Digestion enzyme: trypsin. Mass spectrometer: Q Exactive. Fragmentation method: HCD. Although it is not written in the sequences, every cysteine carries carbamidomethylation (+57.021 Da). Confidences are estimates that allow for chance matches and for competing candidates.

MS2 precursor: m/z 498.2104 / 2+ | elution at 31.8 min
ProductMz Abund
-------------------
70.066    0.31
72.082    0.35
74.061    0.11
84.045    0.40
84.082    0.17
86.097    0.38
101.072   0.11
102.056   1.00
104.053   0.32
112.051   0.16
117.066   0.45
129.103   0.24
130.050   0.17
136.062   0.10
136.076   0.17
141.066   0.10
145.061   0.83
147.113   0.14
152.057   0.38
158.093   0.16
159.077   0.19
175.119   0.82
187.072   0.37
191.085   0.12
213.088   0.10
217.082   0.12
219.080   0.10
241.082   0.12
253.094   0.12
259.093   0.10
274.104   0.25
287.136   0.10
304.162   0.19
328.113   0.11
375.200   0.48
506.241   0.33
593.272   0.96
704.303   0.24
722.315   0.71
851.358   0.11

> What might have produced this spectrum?
SGEESMAER (prob. 0.99)

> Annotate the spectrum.
mz,ion
102.056,imm. E
593.272,y5
145.061,b2
175.119,y1
722.315,y6
375.200,y3
117.066,a2
84.045,imm. E-H2O
187.072,int. GE
506.241,y4
104.053,imm. M
274.104,b3
704.303,y6-H2O
159.077,int. GE-CO
304.162,y2
158.093,y1-NH3
241.082,int. EE-H2O
217.082,int. ES
191.085,int. SM-CO
851.358,y7
287.136,y2-NH3
259.093,int. EE
219.080,int. SM

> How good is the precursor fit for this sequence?
Theoretical m/z = 498.2086, thus error = +3.7 ppm.